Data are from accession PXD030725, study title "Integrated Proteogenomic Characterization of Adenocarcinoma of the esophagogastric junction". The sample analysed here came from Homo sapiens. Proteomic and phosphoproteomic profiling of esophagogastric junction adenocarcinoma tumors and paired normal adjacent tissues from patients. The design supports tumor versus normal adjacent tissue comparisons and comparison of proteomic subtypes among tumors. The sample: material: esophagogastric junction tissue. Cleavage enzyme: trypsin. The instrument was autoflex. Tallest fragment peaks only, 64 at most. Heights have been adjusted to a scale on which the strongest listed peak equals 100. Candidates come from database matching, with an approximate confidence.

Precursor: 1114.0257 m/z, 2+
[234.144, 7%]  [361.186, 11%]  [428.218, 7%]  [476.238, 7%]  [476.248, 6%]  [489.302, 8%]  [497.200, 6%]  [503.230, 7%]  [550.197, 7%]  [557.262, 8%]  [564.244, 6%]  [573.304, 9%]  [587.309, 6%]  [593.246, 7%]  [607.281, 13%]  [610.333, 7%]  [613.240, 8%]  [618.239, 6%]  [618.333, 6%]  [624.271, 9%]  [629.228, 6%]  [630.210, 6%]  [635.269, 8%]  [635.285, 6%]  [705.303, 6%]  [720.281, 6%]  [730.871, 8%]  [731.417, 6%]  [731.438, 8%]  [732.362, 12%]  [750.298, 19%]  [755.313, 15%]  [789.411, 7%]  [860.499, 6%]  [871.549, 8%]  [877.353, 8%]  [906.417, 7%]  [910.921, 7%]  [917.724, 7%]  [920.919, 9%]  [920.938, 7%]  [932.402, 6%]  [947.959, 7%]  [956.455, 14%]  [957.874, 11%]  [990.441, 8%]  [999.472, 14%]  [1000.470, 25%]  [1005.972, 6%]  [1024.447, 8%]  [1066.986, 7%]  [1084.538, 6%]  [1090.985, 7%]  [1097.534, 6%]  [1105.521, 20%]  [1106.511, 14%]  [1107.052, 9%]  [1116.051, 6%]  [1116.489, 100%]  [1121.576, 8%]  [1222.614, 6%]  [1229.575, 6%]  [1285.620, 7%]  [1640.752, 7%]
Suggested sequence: MVSANMDQGATDFQIEAAISK
Probability: 0.85
Competing matches: another sequence or form 0.15
Modifications: none
Molecular formula: C93H151N25O34S2
Precursor mass error: +3.2 ppm
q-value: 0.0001
Protein match: Very long-chain specific acyl-CoA dehydrogenase, mitochondrial (ACADVL, P49748)
Location: 399-419
Protein's organism: Homo sapiens
Peptide ends: one end was not made by the enzyme
Annotation: 234.144: y2; 489.302: y5; 503.230: b5; 730.871: y14-18^2+; 731.438: y7; 877.353: b8; 910.921: y17-18^2+; 990.441: y19-17^2+; 1105.521: prec-17^2+; 1121.576: y10; 1222.614: y11